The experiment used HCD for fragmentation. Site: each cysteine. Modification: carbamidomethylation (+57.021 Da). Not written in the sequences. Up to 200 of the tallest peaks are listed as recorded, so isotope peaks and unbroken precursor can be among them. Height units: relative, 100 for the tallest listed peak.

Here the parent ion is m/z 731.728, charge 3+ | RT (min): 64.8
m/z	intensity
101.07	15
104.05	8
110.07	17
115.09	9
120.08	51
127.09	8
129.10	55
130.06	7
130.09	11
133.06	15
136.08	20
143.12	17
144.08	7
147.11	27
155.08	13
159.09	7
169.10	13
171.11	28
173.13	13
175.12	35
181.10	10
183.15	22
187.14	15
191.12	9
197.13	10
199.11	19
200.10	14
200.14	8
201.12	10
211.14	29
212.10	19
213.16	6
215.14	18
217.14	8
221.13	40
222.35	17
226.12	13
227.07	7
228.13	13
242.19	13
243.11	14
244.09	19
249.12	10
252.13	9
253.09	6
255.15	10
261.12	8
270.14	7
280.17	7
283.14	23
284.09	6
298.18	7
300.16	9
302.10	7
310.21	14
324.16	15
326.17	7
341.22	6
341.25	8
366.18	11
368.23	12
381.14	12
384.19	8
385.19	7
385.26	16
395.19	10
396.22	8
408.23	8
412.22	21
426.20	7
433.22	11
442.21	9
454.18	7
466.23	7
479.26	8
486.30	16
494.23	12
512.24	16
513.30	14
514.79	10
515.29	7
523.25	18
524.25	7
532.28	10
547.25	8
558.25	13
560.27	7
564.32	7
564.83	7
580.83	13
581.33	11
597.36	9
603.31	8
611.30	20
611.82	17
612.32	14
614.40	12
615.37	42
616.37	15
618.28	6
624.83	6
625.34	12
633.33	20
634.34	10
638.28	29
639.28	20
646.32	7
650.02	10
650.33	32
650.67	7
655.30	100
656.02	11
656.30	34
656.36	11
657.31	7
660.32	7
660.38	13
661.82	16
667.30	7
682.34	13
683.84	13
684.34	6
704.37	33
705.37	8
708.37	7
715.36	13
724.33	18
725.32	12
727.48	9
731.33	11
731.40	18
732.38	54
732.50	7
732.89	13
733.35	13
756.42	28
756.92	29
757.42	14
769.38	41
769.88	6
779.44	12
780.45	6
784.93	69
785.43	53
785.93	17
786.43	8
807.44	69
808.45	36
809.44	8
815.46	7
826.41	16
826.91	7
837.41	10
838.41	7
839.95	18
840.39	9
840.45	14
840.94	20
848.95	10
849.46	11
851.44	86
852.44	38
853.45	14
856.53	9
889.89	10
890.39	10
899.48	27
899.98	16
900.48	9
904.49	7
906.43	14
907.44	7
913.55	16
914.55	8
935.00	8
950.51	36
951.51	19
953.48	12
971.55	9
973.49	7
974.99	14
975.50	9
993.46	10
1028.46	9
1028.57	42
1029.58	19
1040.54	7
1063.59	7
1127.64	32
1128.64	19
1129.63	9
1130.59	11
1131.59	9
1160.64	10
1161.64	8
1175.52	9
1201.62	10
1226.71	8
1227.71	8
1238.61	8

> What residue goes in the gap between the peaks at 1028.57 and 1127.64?
Spacing 99.07 -> valine (V), residue mass 99.07.

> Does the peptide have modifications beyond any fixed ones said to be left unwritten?
No, none.

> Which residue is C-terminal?
Arginine (R).

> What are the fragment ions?
175.12: y1 +R
385.26: y3 +PI
486.30: y4 +T
614.40: y5 +K
727.48: y6 +L
856.53: y7 +E
971.55: y8 +D
1028.57: y9 +G
514.79: y9++
1127.64: y10 +V
564.32: y10++
1226.71: y11 +V
756.42: y14++ +PGM
784.93: y15++ +G
848.95: y16++ +Q
899.48: y17++ +T
935.00: y18++ +A
656.02: y19+++ +P
1040.54: y21++ +GG
171.11: b2 +IG
228.13: b3 +G
396.22: b5 +PA
625.34: b7 +TQ
368.23: y3-NH3
839.95: y16-H2O++
479.26: b6-H2O
143.12: a2
200.14: a3
212.10: GGP internal
226.12: GPA internal
252.13: PAT-H2O internal
270.14: PAT internal
283.14: QGP internal
284.09: GDE-H2O internal
302.10: GDE internal
384.19: TQGP internal
385.19: PGMV internal
101.07: imm. Q
104.05: imm. M
515.29: y9++ isotope
564.83: y10++ isotope
656.36: y19+++ isotope
756.92: y14++ isotope
757.42: y14++ 2nd isotope
785.43: y15++ isotope
785.93: y15++ 2nd isotope
786.43: y15++ 3rd isotope
840.45: y16-H2O++ isotope
840.94: y16-H2O++ 2nd isotope
849.46: y16++ isotope
899.98: y17++ isotope
900.48: y17++ 2nd isotope
1029.58: y9 isotope
1128.64: y10 isotope
1227.71: y11 isotope

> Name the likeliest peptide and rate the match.
1) IGGPATQGPGMVVGDELKTPIR, probability 98%